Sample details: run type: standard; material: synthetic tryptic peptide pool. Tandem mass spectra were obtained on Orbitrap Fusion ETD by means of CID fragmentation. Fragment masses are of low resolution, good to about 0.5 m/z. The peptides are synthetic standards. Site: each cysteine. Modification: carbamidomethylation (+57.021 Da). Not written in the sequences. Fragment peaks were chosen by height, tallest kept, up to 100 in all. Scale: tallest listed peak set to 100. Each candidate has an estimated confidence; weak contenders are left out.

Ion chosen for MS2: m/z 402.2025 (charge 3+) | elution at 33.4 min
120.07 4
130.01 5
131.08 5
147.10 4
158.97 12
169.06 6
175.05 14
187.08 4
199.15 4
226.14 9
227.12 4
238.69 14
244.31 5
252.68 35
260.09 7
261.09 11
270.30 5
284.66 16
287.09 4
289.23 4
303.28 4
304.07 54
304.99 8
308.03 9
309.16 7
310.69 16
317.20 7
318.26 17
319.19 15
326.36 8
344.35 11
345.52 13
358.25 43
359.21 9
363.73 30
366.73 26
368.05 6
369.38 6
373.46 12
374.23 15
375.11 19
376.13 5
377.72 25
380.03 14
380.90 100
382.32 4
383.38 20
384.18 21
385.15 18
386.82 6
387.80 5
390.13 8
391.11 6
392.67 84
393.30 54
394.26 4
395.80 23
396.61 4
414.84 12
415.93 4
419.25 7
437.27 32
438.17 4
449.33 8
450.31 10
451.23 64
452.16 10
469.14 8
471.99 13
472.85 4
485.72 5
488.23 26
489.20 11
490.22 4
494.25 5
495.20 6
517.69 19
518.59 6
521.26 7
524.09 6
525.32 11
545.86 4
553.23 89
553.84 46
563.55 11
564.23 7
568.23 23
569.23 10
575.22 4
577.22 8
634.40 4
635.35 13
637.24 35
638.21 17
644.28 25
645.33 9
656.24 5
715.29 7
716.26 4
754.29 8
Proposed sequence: VAHLM(+15.99)WFER, probability 99%
Theoretical neutral mass: 1203.5859 Da
Precursor mass error: -0.2 ppm
Matched intensity: 32%
Cleavages seen: 8 of 8
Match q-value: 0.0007
Stretches of unproven order: none
Fragment matches:
120.07,Imm-F
158.97,Imm-W
175.05,y_1
284.66,b_5^2
304.07,y_2
308.03,b_3
377.72,b_6^2
392.67,y_5^2
451.23,y_3 or b_7^2
517.69,y_7^2
553.23,y_8^2
568.23,b_5
569.23,b_5+i
637.24,y_4
638.21,y_4+i
754.29,b_6